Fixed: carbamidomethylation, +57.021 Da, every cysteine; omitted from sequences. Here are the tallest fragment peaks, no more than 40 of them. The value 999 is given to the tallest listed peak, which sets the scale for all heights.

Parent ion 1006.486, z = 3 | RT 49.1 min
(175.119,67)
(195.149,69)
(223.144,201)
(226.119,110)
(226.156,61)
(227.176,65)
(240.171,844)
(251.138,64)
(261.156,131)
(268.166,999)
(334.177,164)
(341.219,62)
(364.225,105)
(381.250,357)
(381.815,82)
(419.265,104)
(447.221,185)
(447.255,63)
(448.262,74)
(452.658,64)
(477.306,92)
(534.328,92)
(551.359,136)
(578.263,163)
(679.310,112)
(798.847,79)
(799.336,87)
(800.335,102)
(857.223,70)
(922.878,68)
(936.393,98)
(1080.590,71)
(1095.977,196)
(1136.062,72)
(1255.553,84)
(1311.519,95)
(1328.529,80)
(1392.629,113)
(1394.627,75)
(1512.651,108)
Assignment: [+26.0157]-QILIGYIPGATNGWDHNYDALTMDANK
Conf.: 0.40
Measured neutral mass: 3016.436 Da
Peak assignments: 268.17: b2, 240.17: a2, 381.25: b3, 1095.98: y20++, 447.22: y4, 334.18: int. IGY, 578.26: y5, 551.36: b5, 261.16: y2, 1392.63: y12, 679.31: y6, 226.12: int. PGA, 364.23: b3-NH3, 534.33: b5-NH3, 477.31: b4-NH3, 1255.55: y11, 227.18: int. IL, 251.14: b2-NH3

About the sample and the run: The sample under study is from Flavobacterium johnsoniae UW101. Sample details: strain: UW101; extract: SDS-PAGE gel bands, trypsin digest. Proteolytic enzyme: trypsin. Instrument of acquisition: Orbitrap Fusion Lumos.